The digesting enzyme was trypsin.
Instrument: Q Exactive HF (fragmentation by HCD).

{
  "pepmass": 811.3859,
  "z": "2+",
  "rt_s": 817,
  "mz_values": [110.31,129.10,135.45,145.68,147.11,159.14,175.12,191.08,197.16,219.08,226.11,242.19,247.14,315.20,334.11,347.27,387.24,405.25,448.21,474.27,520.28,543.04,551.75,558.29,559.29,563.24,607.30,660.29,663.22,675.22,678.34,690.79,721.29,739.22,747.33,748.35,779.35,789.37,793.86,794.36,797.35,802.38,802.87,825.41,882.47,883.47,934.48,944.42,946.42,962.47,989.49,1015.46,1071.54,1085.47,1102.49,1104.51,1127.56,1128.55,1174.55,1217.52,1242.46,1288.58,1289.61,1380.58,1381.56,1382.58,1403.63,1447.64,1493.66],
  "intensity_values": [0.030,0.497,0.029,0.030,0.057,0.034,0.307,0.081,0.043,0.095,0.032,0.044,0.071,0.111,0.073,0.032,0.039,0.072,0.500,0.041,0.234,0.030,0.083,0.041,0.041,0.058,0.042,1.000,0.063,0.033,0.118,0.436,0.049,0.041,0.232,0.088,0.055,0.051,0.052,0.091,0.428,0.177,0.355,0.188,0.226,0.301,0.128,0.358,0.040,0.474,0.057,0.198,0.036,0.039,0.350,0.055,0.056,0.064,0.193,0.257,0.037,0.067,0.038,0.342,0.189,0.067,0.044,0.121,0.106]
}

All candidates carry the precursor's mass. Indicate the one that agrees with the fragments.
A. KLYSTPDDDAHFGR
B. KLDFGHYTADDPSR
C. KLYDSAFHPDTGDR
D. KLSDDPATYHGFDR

The answer is C, KLYDSAFHPDTGDR. In terms of matched b and y ions, the counts are 9 for A, 9 for B, 23 for C and 10 for D.

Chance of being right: 99%
Annotation: y(1)+ = 175.12, b(2)+ = 242.19, b(3)-H2O+ = 387.24, b(3)+ = 405.25, y(4)+ = 448.21, b(4)+ = 520.28, y(10)++ = 551.75, y(5)+ = 563.24, b(5)+ = 607.30, y(6)+ = 660.29, b(6)+ = 678.34, y(12)++ = 690.79, y(13)++ = 747.33, y(7)-H2O+ = 779.35, y(7)+ = 797.35, precursor-H2O++ = 802.38, precursor-NH3++ = 802.87, b(7)+ = 825.41, a(8)+ = 934.48, y(8)+ = 944.42, b(8)+ = 962.47, y(9)+ = 1015.46, y(10)-NH3+ = 1085.47, y(10)+ = 1102.49, b(10)+ = 1174.55, y(11)+ = 1217.52, y(12)+ = 1380.58, b(13)+ = 1447.64, y(13)+ = 1493.66
Probably co-isolated: M[Oxidation]ADC[Carbamidomethyl]GGMPQVDQPAK [z=2] - y(1)+ = 147.11, b(2)+ = 219.08, y(3)+ = 315.20, b(3)+ = 334.11, y(5)+ = 558.29, b(7)+ = 739.22, y(8)+ = 882.47, y(11)+ = 1127.56